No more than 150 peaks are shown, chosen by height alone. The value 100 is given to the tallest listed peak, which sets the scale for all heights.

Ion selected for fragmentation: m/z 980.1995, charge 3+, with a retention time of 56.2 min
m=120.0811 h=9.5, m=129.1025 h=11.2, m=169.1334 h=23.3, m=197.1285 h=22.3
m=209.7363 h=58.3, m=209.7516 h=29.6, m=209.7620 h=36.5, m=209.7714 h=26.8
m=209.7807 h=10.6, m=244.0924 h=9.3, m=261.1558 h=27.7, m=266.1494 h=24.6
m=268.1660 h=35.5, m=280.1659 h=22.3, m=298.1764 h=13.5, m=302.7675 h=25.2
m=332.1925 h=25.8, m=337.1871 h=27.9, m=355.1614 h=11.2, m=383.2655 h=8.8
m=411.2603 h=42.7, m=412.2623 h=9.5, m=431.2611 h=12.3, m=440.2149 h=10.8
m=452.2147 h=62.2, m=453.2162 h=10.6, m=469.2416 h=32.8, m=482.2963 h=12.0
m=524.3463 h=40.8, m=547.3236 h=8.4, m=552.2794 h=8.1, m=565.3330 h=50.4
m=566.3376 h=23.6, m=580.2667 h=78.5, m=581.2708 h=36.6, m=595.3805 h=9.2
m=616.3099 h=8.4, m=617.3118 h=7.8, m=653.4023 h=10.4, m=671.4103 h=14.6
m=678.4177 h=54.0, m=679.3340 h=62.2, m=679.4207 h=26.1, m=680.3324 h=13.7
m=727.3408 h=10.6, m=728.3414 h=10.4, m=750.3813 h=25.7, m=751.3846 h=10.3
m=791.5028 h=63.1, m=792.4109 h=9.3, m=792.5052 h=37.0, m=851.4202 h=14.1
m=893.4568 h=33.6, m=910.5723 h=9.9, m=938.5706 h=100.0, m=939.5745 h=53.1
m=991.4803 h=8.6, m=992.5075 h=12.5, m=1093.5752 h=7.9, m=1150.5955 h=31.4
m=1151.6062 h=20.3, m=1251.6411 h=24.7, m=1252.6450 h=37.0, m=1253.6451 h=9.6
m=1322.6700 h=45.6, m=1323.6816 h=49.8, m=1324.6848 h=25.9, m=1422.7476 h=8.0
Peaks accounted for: 261.1558 is y2 | 332.1925 is y3 | 431.2611 is y4 | 792.4109 is y7 | 893.4568 is y8 | 1093.5752 is y10 | 1150.5955 is y11 | 1251.6411 is y12 | 1322.6700 is y13 | 197.1285 is b2 | 268.1660 is b3 | 565.3330 is b6 | 678.4177 is b7 | 791.5028 is b8 | 938.5706 is b9 | 129.1025 is y1-H2O | 547.3236 is b6-H2O | 169.1334 is a2 | 910.5723 is a9 | 244.0924 is internal-DQ | 266.1494 is internal-PPA | 280.1659 is internal-PTV-H2O | 298.1764 is internal-PTV | 337.1871 is internal-PPAA | 355.1614 is internal-PAAD | 411.2603 is internal-PTVL | 452.2147 is internal-PPAAD | 524.3463 is internal-PTVLI | 671.4103 is internal-PTVLIF | 120.0811 is imm. F | 412.2623 is internal-PTVL iso1 | 453.2162 is internal-PPAAD iso1 | 566.3376 is b6 iso1 | 679.4207 is b7 iso1 | 792.5052 is b8 iso1 | 939.5745 is b9 iso1 | 1151.6062 is y11 iso1 | 1252.6450 is y12 iso1 | 1253.6451 is y12 iso2 | 1323.6816 is y13 iso1 | 1324.6848 is y13 iso2
Sequence: PVAPTVLIFPPAADQVATGTVTIVC(mmts)VANK 0.99
Mods: methylthio (MMTS) blocking on C25; Mass error: +2.0 ppm; Matched intensity: 67%; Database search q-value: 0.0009; Precursor neutral mass: 2937.577 Da; Cleavage: one end was not made by the enzyme; Order taken from the database: P1-V2, P4-V6, P10-V16, T20-V21, I23-C25, N28-K29

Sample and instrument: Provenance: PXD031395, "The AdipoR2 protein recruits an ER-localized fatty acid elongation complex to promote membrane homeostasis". Species in the dataset: Caenorhabditis elegans and Homo sapiens. Sample conditions: strain: HEK293; material: cells; genotype: HA::AdipoR2 stable expression; extract: anti-HA immunoprecipitate; method: Q Exactive HF, HCD. Protease for the digest: trypsin. Note that fragmentation was by HCD.